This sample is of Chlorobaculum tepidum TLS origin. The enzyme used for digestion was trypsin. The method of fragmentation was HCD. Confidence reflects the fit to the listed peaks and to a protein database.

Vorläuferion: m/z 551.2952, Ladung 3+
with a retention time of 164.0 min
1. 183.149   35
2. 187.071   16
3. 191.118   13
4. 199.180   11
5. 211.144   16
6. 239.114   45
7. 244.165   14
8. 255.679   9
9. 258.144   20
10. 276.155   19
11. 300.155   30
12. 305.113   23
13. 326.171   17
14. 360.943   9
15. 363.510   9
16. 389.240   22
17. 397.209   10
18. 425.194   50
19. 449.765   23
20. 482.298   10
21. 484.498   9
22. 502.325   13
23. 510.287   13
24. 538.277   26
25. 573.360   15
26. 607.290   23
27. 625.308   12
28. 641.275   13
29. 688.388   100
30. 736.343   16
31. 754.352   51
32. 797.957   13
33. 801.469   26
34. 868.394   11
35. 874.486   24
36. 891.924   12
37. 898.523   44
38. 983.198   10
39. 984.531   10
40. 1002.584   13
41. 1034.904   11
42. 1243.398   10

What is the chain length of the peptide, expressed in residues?
It contains 14 residues.

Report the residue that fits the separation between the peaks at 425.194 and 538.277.
The match is leucine or isoleucine (L/I): gap 113.083, residue mass 113.084.

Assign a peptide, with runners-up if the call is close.
THWISEPLDALLEK (0.99)

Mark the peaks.
m/z 688.388: y6
m/z 754.352: b6
m/z 425.194: b3
m/z 239.114: b2
m/z 898.523: y8
m/z 183.149: internal PL-CO
m/z 300.155: internal LDA
m/z 801.469: y7
m/z 538.277: b4
m/z 449.765: y8++
m/z 389.240: y3
m/z 258.144: y2-H2O
m/z 276.155: y2
m/z 326.171: internal PLD
m/z 211.144: internal PL
m/z 187.071: internal DA
m/z 736.343: b6-H2O
m/z 573.360: y5
m/z 502.325: y4
m/z 625.308: b5
m/z 397.209: internal PLDA

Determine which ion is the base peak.
m/z 688.388 is assigned as y6, that is, the last 6 residues (DALLEK), charge 1+.

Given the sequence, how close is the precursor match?
Theoretical m/z 551.2945; mass error +1.2 ppm.

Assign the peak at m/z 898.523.
The m/z 898.523 peak is y8, meaning the last 8 residues (PLDALLEK), charge 1+.

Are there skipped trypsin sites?
There are none.